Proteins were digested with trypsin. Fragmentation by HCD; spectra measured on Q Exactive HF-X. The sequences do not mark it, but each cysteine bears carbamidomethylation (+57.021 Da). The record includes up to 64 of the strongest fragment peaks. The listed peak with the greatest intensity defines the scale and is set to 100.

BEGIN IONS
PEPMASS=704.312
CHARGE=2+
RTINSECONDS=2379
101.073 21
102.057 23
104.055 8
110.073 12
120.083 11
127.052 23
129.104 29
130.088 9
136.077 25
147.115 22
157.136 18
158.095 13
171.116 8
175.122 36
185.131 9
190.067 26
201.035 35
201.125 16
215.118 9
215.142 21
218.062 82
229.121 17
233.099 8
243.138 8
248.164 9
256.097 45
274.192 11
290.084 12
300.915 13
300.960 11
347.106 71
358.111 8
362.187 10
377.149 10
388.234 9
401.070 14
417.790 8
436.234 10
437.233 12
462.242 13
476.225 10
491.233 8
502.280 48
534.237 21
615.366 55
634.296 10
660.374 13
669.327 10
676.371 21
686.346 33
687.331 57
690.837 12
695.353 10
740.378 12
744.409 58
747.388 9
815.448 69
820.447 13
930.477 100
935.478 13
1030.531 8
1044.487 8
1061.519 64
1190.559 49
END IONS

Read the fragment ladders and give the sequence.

With a charge of 2+, the precursor at m/z 704.312 amounts to 1406.609 Da as a neutral molecule.

y series | from C-terminus | start H2O + H+ (19.018):
y1 175.122: +156.104 = R
y2 274.192: +99.070 = V
y3 388.234: +114.042 = N
y4 502.280: +114.046 = N
y5 615.366: +113.086 = L/I
y6 744.409: +129.043 = E
y7 815.448: +71.039 = A
y8 930.477: +115.029 = D
y9 1061.519: +131.042 = M
y10 1190.559: +129.040 = E
Step from the last y ion to MH+: 217.06 = a gap that fits C(+57.02) + G (order open)

b series, N-terminal end first, starting from the mass of a proton (1.007):
b2 218.062: +217.055 = a gap that fits C(+57.02) + G (order open)
b3 347.106: +129.044 = E

The steps fix (217.055 Da)EMDAELNNVR, where a mass stands for residues that they leave open. Mass does not tell L from I, so L stands for either.

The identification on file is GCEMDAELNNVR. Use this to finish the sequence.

The gap of 217.055 is GC[Carbamidomethyl], calculated 217.052.
Peptide mass: 1406.592 Da (calculated).

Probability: 99%
Peaks accounted for: 102.06 = imm. E | 104.06 = imm. M | 158.10 = y1-17 | 175.12 = y1 | 190.07 = a2 | 215.14 = internal-EL-28 | 218.06 = b2 | 243.14 = internal-EL | 274.19 = y2 | 290.08 = internal-CE | 347.11 = b3 | 388.23 = y3 | 502.28 = y4 | 615.37 = y5 | 744.41 = y6 | 815.45 = y7 | 930.48 = y8 | 1044.49 = y9-17 | 1061.52 = y9 | 1190.56 = y10